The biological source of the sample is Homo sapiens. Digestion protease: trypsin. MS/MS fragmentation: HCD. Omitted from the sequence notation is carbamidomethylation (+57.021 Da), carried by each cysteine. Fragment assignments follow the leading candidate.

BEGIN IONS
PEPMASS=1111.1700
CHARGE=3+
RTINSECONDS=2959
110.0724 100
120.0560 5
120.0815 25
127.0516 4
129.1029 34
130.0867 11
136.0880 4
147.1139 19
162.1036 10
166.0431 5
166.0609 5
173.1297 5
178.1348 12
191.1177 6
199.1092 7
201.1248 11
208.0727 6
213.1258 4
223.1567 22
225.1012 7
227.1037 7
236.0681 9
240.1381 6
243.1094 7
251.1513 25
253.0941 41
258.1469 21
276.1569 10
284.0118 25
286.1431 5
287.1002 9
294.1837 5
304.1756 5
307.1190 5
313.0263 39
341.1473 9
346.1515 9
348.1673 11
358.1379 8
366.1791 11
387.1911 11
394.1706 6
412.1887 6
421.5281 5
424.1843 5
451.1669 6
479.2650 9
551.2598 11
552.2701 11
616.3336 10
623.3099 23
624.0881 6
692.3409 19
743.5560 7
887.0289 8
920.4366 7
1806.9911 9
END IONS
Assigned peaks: immonium H (110.0724), immonium F (120.0815), y1-H2O (129.1029), y1-NH3 (130.0867), y1 (147.1139), int PE-CO (199.1092), a2 (223.1567), int PE (227.1037), b4^2 (240.1381), b2 (251.1513), y2-H2O (258.1469), y2 (276.1569), int LDG (286.1431), int PEN (341.1473), b3-H2O (348.1673), b3 (366.1791), y3-H2O (387.1911), b4 (479.2650), y4 (552.2701), y5 (623.3099), int PENTHI (692.3409)
Candidate: HIDIHPENTHILDGN(+0.98)AVDLQAECDAFEEK
Match confidence: very low
Close rivals: HIDIHPENTHILDGNAVDLQAECDAFEEK as its M+1 isotope - very low; HIDIHPEN(+0.98)THILDGNAVDLQAECDAFEEK - very low; HIDIHPENTHILDGNAVDLQ(+0.98)AECDAFEEK - very low
Protein match: Glucosamine-6-phosphate deaminase 1 (GNPDA1, P46926) | Neutral mass: 3330.488 Da